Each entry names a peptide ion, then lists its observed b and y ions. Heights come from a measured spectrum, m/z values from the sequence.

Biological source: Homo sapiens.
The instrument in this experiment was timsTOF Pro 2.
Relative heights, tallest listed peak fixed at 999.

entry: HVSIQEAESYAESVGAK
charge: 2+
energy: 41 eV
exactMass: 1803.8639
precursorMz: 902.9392
data:
  - mz: 237.135
    intensity: 139
    annotation: "b2"
  - mz: 275.171
    intensity: 256
    annotation: "y3"
  - mz: 374.240
    intensity: 999
    annotation: "y4"
  - mz: 437.251
    intensity: 558
    annotation: "b4"
  - mz: 461.272
    intensity: 128
    annotation: "y5"
  - mz: 565.309
    intensity: 732
    annotation: "b5"
  - mz: 590.314
    intensity: 627
    annotation: "y6"
  - mz: 661.352
    intensity: 116
    annotation: "y7"
  - mz: 694.352
    intensity: 465
    annotation: "b6"
  - mz: 765.389
    intensity: 267
    annotation: "b7"
  - mz: 894.432
    intensity: 523
    annotation: "b8"
  - mz: 981.464
    intensity: 302
    annotation: "b9"
  - mz: 1040.490
    intensity: 128
    annotation: "y10"
  - mz: 1111.527
    intensity: 488
    annotation: "y11"
  - mz: 1144.527
    intensity: 116
    annotation: "b10"
  - mz: 1215.564
    intensity: 256
    annotation: "b11"
  - mz: 1240.569
    intensity: 128
    annotation: "y12"
  - mz: 1368.628
    intensity: 383
    annotation: "y13"
  - mz: 1530.707
    intensity: 128
    annotation: "b14"
  - mz: 1568.744
    intensity: 430
    annotation: "y15"
  - mz: 1658.766
    intensity: 279
    annotation: "b16"

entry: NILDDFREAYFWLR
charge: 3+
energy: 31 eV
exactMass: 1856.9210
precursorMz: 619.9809
data:
  - mz: 341.218
    intensity: 685
    annotation: "b3"
  - mz: 474.282
    intensity: 112
    annotation: "y3"
  - mz: 570.801
    intensity: 876
    annotation: "y8(2+)"
  - mz: 621.351
    intensity: 460
    annotation: "y4"
  - mz: 644.335
    intensity: 730
    annotation: "y9(2+)"
  - mz: 701.849
    intensity: 270
    annotation: "y10(2+)"
  - mz: 759.362
    intensity: 258
    annotation: "y11(2+)"
  - mz: 815.904
    intensity: 999
    annotation: "y12(2+)"
  - mz: 855.451
    intensity: 393
    annotation: "y6"
  - mz: 984.494
    intensity: 112
    annotation: "y7"
  - mz: 1074.521
    intensity: 225
    annotation: "b9"

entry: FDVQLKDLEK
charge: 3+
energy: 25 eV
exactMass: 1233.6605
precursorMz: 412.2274
data:
  - mz: 362.171
    intensity: 840
    annotation: "b3"
  - mz: 389.239
    intensity: 333
    annotation: "y3"
  - mz: 486.790
    intensity: 999
    annotation: "y8(2+)"
  - mz: 504.266
    intensity: 824
    annotation: "y4"
  - mz: 544.303
    intensity: 936
    annotation: "y9(2+)"
  - mz: 632.361
    intensity: 380
    annotation: "y5"
  - mz: 745.445
    intensity: 761
    annotation: "y6"
  - mz: 873.504
    intensity: 587
    annotation: "y7"

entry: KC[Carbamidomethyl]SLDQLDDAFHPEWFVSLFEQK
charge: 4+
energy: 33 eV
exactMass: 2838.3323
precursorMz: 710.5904
data:
  - mz: 275.171
    intensity: 85
    annotation: "y2"
  - mz: 276.145
    intensity: 307
    annotation: "y4(2+)"
  - mz: 289.133
    intensity: 521
    annotation: "b2"
  - mz: 366.671
    intensity: 418
    annotation: "b6(2+)"
  - mz: 376.165
    intensity: 239
    annotation: "b3"
  - mz: 404.214
    intensity: 213
    annotation: "y3"
  - mz: 423.213
    intensity: 367
    annotation: "b7(2+)"
  - mz: 425.737
    intensity: 299
    annotation: "y7(2+)"
  - mz: 489.249
    intensity: 760
    annotation: "b4"
  - mz: 538.240
    intensity: 367
    annotation: "b9(2+)"
  - mz: 551.282
    intensity: 999
    annotation: "y4"
  - mz: 604.276
    intensity: 529
    annotation: "b5"
  - mz: 664.366
    intensity: 811
    annotation: "y5"
  - mz: 705.359
    intensity: 359
    annotation: "y11(2+)"
  - mz: 715.822
    intensity: 683
    annotation: "b12(2+)"
  - mz: 732.334
    intensity: 897
    annotation: "b6"
  - mz: 751.398
    intensity: 555
    annotation: "y6"
  - mz: 764.348
    intensity: 222
    annotation: "b13(2+)"
  - mz: 828.870
    intensity: 487
    annotation: "b14(2+)"
  - mz: 845.419
    intensity: 290
    annotation: "b7"
  - mz: 850.467
    intensity: 879
    annotation: "y7"
  - mz: 882.941
    intensity: 102
    annotation: "y14(2+)"
  - mz: 921.909
    intensity: 384
    annotation: "b15(2+)"
  - mz: 940.454
    intensity: 435
    annotation: "y15(2+)"
  - mz: 960.445
    intensity: 230
    annotation: "b8"
  - mz: 995.444
    intensity: 956
    annotation: "b16(2+)"
  - mz: 997.535
    intensity: 171
    annotation: "y8"
  - mz: 997.968
    intensity: 94
    annotation: "y16(2+)"
  - mz: 1044.978
    intensity: 410
    annotation: "b17(2+)"
  - mz: 1054.510
    intensity: 512
    annotation: "y17(2+)"
  - mz: 1075.472
    intensity: 367
    annotation: "b9"
  - mz: 1088.494
    intensity: 359
    annotation: "b18(2+)"
  - mz: 1146.510
    intensity: 85
    annotation: "b10"
  - mz: 1218.570
    intensity: 265
    annotation: "b20(2+)"
  - mz: 1293.578
    intensity: 239
    annotation: "b11"
  - mz: 1409.710
    intensity: 102
    annotation: "y11"
  - mz: 1430.637
    intensity: 230
    annotation: "b12"

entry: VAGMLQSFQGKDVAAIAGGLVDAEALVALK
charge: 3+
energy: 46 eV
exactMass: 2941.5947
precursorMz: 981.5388
data:
  - mz: 331.234
    intensity: 114
    annotation: "y3"
  - mz: 600.317
    intensity: 511
    annotation: "b6"
  - mz: 614.424
    intensity: 114
    annotation: "y6"
  - mz: 681.348
    intensity: 999
    annotation: "b13(2+)"
  - mz: 716.866
    intensity: 250
    annotation: "b14(2+)"
  - mz: 743.466
    intensity: 114
    annotation: "y7"
  - mz: 752.385
    intensity: 352
    annotation: "b15(2+)"
  - mz: 834.418
    intensity: 318
    annotation: "b8"
  - mz: 872.956
    intensity: 772
    annotation: "b18(2+)"
  - mz: 901.467
    intensity: 522
    annotation: "b19(2+)"
  - mz: 929.530
    intensity: 477
    annotation: "y9"
  - mz: 1028.599
    intensity: 568
    annotation: "y10"
  - mz: 1100.575
    intensity: 114
    annotation: "b23(2+)"
  - mz: 1141.683
    intensity: 227
    annotation: "y11"
  - mz: 1147.593
    intensity: 114
    annotation: "b11"
  - mz: 1198.704
    intensity: 568
    annotation: "y12"
  - mz: 1255.726
    intensity: 159
    annotation: "y13"
  - mz: 1262.620
    intensity: 114
    annotation: "b12"
  - mz: 1326.763
    intensity: 272
    annotation: "y14"
  - mz: 1503.762
    intensity: 261
    annotation: "b15"

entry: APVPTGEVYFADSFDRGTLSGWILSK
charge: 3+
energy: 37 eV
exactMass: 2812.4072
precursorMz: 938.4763
data:
  - mz: 234.145
    intensity: 243
    annotation: "y2"
  - mz: 268.166
    intensity: 210
    annotation: "b3"
  - mz: 347.229
    intensity: 307
    annotation: "y3"
  - mz: 365.218
    intensity: 291
    annotation: "b4"
  - mz: 460.313
    intensity: 283
    annotation: "y4"
  - mz: 466.266
    intensity: 129
    annotation: "b5"
  - mz: 523.287
    intensity: 150
    annotation: "b6"
  - mz: 609.354
    intensity: 44
    annotation: "y11(2+)"
  - mz: 652.330
    intensity: 125
    annotation: "b7"
  - mz: 703.414
    intensity: 85
    annotation: "y6"
  - mz: 751.398
    intensity: 44
    annotation: "b8"
  - mz: 783.917
    intensity: 105
    annotation: "y14(2+)"
  - mz: 790.446
    intensity: 125
    annotation: "y7"
  - mz: 876.949
    intensity: 138
    annotation: "y16(2+)"
  - mz: 950.484
    intensity: 44
    annotation: "y17(2+)"
  - mz: 1012.492
    intensity: 133
    annotation: "b19(2+)"
  - mz: 1032.015
    intensity: 101
    annotation: "y18(2+)"
  - mz: 1081.549
    intensity: 243
    annotation: "y19(2+)"
  - mz: 1084.518
    intensity: 117
    annotation: "b21(2+)"
  - mz: 1174.582
    intensity: 283
    annotation: "y21(2+)"
  - mz: 1177.558
    intensity: 89
    annotation: "b22(2+)"
  - mz: 1217.700
    intensity: 113
    annotation: "y11"
  - mz: 1225.105
    intensity: 97
    annotation: "y22(2+)"
  - mz: 1234.100
    intensity: 81
    annotation: "b23(2+)"
  - mz: 1247.594
    intensity: 40
    annotation: "b12"
  - mz: 1273.632
    intensity: 999
    annotation: "y23(2+)"
  - mz: 1290.642
    intensity: 202
    annotation: "b24(2+)"
  - mz: 1323.166
    intensity: 194
    annotation: "y24(2+)"
  - mz: 1332.727
    intensity: 97
    annotation: "y12"
  - mz: 1596.722
    intensity: 226
    annotation: "b15"

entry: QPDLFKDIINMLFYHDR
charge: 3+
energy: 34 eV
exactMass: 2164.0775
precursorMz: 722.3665
data:
  - mz: 290.146
    intensity: 191
    annotation: "y2"
  - mz: 295.638
    intensity: 200
    annotation: "y4(2+)"
  - mz: 369.172
    intensity: 245
    annotation: "y5(2+)"
  - mz: 425.714
    intensity: 826
    annotation: "y6(2+)"
  - mz: 427.205
    intensity: 454
    annotation: "y3"
  - mz: 491.234
    intensity: 999
    annotation: "y7(2+)"
  - mz: 548.256
    intensity: 436
    annotation: "y8(2+)"
  - mz: 590.268
    intensity: 363
    annotation: "y4"
  - mz: 601.298
    intensity: 245
    annotation: "b5"
  - mz: 729.393
    intensity: 327
    annotation: "b6"
  - mz: 737.337
    intensity: 418
    annotation: "y5"
  - mz: 850.421
    intensity: 100
    annotation: "y6"
  - mz: 981.461
    intensity: 218
    annotation: "y7"
  - mz: 1095.504
    intensity: 200
    annotation: "y8"
  - mz: 1208.588
    intensity: 91
    annotation: "y9"

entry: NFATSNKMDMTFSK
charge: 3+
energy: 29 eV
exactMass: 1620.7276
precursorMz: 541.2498
data:
  - mz: 382.190
    intensity: 526
    annotation: "b7(2+)"
  - mz: 447.711
    intensity: 242
    annotation: "b8(2+)"
  - mz: 505.224
    intensity: 952
    annotation: "b9(2+)"
  - mz: 551.257
    intensity: 231
    annotation: "y9(2+)"
  - mz: 635.278
    intensity: 999
    annotation: "b6"
  - mz: 645.297
    intensity: 342
    annotation: "y11(2+)"
  - mz: 680.815
    intensity: 284
    annotation: "y12(2+)"
  - mz: 738.318
    intensity: 53
    annotation: "b13(2+)"
  - mz: 763.373
    intensity: 110
    annotation: "b7"
  - mz: 894.414
    intensity: 147
    annotation: "b8"
  - mz: 1009.441
    intensity: 242
    annotation: "b9"

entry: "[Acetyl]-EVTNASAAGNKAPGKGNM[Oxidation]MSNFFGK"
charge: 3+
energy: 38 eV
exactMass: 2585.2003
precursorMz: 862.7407
data:
  - mz: 557.257
    intensity: 820
    annotation: "b5"
  - mz: 627.310
    intensity: 313
    annotation: "b13(2+)"
  - mz: 715.831
    intensity: 701
    annotation: "y13(2+)"
  - mz: 748.379
    intensity: 373
    annotation: "b16(2+)"
  - mz: 830.387
    intensity: 999
    annotation: "y7"
  - mz: 900.930
    intensity: 149
    annotation: "y17(2+)"
  - mz: 936.448
    intensity: 462
    annotation: "y18(2+)"
  - mz: 971.967
    intensity: 552
    annotation: "y19(2+)"
  - mz: 1015.483
    intensity: 567
    annotation: "y20(2+)"
  - mz: 1051.001
    intensity: 597
    annotation: "y21(2+)"
  - mz: 1158.547
    intensity: 164
    annotation: "y23(2+)"
  - mz: 1430.656
    intensity: 537
    annotation: "y13"

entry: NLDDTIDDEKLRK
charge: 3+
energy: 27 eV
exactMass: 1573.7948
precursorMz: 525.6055
data:
  - mz: 337.221
    intensity: 71
    annotation: "y5(2+)"
  - mz: 343.161
    intensity: 153
    annotation: "b3"
  - mz: 394.735
    intensity: 329
    annotation: "y6(2+)"
  - mz: 452.248
    intensity: 306
    annotation: "y7(2+)"
  - mz: 508.790
    intensity: 999
    annotation: "y8(2+)"
  - mz: 544.393
    intensity: 317
    annotation: "y4"
  - mz: 559.314
    intensity: 317
    annotation: "y9(2+)"
  - mz: 616.828
    intensity: 341
    annotation: "y10(2+)"
  - mz: 673.436
    intensity: 65
    annotation: "y5"
  - mz: 674.341
    intensity: 335
    annotation: "y11(2+)"
  - mz: 730.883
    intensity: 270
    annotation: "y12(2+)"
  - mz: 788.462
    intensity: 147
    annotation: "y6"
  - mz: 903.489
    intensity: 188
    annotation: "y7"
  - mz: 1016.573
    intensity: 141
    annotation: "y8"